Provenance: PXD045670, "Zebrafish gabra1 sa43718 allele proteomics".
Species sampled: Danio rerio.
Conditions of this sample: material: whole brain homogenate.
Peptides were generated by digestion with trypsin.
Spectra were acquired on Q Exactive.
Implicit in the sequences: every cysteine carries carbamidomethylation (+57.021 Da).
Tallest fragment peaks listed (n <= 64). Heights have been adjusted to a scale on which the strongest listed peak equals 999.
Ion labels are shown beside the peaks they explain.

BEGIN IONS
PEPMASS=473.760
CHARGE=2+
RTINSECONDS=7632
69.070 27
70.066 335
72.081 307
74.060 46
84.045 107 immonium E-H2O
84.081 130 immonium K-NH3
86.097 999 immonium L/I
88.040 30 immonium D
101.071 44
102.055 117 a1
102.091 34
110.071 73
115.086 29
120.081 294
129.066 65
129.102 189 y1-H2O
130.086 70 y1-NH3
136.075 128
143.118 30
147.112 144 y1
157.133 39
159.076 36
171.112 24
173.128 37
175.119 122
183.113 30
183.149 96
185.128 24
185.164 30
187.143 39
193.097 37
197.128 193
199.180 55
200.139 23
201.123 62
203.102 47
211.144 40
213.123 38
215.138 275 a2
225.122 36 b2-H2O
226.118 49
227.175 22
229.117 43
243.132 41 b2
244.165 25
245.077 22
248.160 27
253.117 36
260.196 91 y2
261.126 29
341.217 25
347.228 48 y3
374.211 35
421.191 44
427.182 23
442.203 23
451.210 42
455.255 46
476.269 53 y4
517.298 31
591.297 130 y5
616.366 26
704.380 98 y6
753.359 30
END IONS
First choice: EILDESLK, 0.99
Molecular formula: C41H71N9O16 | Theoretical neutral mass: 945.5019 Da | Matched intensity: 46% | Organism: Danio rerio | Observed mass: 945.505 Da | Residues whose order the peaks leave open: E1-I2